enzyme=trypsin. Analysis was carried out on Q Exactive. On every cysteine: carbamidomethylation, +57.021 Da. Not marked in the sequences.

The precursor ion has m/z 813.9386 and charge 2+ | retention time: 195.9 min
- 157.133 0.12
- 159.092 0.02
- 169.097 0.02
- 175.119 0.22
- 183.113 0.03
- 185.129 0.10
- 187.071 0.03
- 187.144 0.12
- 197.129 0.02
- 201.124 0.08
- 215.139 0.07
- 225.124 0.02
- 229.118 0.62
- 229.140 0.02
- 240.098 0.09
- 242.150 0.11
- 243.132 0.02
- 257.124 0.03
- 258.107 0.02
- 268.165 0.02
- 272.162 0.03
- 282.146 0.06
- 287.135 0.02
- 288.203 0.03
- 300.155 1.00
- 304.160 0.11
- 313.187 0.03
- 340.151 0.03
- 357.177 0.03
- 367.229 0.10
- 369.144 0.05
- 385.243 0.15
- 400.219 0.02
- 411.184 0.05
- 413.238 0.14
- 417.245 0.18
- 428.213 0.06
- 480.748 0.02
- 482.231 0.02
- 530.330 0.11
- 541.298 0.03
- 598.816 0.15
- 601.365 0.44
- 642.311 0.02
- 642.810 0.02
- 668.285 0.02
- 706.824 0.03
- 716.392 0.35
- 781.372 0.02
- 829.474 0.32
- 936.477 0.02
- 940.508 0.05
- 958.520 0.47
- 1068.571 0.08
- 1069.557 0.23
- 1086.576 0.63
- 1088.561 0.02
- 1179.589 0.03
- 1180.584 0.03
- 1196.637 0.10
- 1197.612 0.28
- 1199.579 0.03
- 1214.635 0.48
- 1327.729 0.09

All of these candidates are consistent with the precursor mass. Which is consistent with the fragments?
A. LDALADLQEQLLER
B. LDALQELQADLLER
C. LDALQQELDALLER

C = LDALQQELDALLER. Tally of matched b and y ions: 9 for A, 12 for B and 15 for C.

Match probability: 99%
Labelled peaks:
175.119 → y1
304.160 → y2
417.245 → y3
530.330 → y4
601.365 → y5
716.392 → y6
829.474 → y7
958.520 → y8
1086.576 → y9
1214.635 → y10
1327.729 → y11
229.118 → b2
300.155 → b3
413.238 → b4
541.298 → b5
287.135 → y2-NH3
400.219 → y3-NH3
940.508 → y8-H2O
1068.571 → y9-H2O
1069.557 → y9-NH3
1197.612 → y10-NH3
598.816 → y10-H2O^2
282.146 → b3-H2O
781.372 → b7-NH3
201.124 → a2
272.162 → a3
385.243 → a4
157.133 → int(AL-CO)
185.129 → int(AL)
187.071 → int(DA)
215.139 → int(EL-CO)
225.124 → int(EL-H2O)
240.098 → int(QE-H2O)
242.150 → int(LQ)
243.132 → int(EL)
257.124 → int(QQ)
258.107 → int(QE)
313.187 → int(ALQ)
428.213 → int(DALQ)